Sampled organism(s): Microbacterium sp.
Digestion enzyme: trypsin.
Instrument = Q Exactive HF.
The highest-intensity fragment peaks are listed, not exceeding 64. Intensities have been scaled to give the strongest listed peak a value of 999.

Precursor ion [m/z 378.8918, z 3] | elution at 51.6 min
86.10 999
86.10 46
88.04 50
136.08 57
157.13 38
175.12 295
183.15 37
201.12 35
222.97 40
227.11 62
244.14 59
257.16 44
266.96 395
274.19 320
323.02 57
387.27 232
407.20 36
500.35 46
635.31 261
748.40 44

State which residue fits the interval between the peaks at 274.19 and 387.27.
With a residue mass of 113.08, leucine or isoleucine (L/I) matches the gap of 113.08.

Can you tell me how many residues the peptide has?
Its length is 9 residues.

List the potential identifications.
#1 SRYLDLIVR - very high, 99%

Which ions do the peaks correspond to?
imm L/I = 86.10 | y2 = 274.19 | y1 = 175.12 | b5 = 635.31 | y3 = 387.27 | b2-NH3 = 227.11 | b2 = 244.14 | imm Y = 136.08 | imm D = 88.04 | y4 = 500.35 | b6 = 748.40 | y2-NH3 = 257.16 | b3 = 407.20

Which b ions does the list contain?
b2, b3, b5 and b6.

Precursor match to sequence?
Calculated m/z 378.8925 implies an error of -1.9 ppm.

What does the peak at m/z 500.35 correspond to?
The peak at m/z 500.35 is y4: the last 4 residues (LIVR), charge 1+.

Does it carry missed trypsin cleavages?
Yes, 1: after R2.